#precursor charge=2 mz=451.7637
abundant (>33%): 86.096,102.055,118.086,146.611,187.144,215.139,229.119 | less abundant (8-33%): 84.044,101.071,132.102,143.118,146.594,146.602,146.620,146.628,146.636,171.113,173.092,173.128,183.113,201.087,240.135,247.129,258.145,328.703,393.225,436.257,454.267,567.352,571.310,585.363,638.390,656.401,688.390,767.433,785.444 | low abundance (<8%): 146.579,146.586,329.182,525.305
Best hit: TILGSIAEV - 80% or TIKEALEV - 10%
The fragments do not clearly separate these candidates.
Observed mass: 901.513 Da
Annotation (first sequence):
118.09 y1
187.14 a2
86.10 Imm-L/I
229.12 y2-H2O
102.06 Imm-E
215.14 b2
767.43 b8-H2O
84.04 Imm-E-H2O
785.44 b8
201.09 int(AE)
240.14 int(LGS-H2O)
638.39 b7-H2O
688.39 y7
567.35 b6-H2O
656.40 b7
454.27 b5-H2O
247.13 y2
258.15 int(LGS)
171.11 int(LG)
585.36 b6
143.12 int(LG-CO)
173.09 int(AE-CO)
329.18 int(GSIA)

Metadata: The biological source of the sample is Homo sapiens. The sample: run type: fraction series; strain: SK-N-MC expressing HLA-A*02:01; material: cells; health: Ewing sarcoma; treatment: interferon gamma; dose: 100 IU/mL; time: 24 h; extract: HLA class I peptides (bb7.2 immunoprecipitation); fraction: 6. Protease: none. Instrument and fragmentation method: Orbitrap Fusion, HCD.